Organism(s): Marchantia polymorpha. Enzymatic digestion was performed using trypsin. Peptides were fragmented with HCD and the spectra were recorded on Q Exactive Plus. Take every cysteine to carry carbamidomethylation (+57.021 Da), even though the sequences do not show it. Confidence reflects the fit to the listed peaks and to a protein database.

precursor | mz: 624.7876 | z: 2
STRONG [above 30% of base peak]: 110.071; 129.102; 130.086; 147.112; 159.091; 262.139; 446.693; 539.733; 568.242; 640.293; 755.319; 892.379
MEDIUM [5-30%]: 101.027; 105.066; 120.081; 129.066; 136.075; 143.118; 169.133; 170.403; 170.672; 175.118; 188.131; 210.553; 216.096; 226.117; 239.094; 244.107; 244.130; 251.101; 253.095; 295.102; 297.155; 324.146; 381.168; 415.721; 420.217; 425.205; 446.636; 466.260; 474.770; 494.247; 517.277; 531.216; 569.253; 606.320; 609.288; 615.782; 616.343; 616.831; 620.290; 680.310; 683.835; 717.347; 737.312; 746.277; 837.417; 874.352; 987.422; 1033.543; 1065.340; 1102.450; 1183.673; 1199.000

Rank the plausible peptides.
LGWHDAGSYDK (prob. 99%)

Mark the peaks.
147.112 y1, 262.139 y2, 425.205 y3, 569.253 y5, 640.293 y6, 755.319 y7, 892.379 y8, 446.693 y8++, 539.733 y9++, 568.242 y10++, 494.247 b4, 680.310 b6, 987.422 b9, 1102.450 b10, 129.102 y1-H2O, 130.086 y1-NH3, 244.130 y2-H2O, 737.312 y7-H2O, 531.216 y9-NH3++, 143.118 a2, 615.782 prec-H2O++, 129.066 int(AG), 216.096 int(AGS), 244.107 int(GW), 251.101 int(SY), 324.146 int(WH), 381.168 int(GWH), 110.071 imm(H), 136.075 imm(Y), 159.091 imm(W)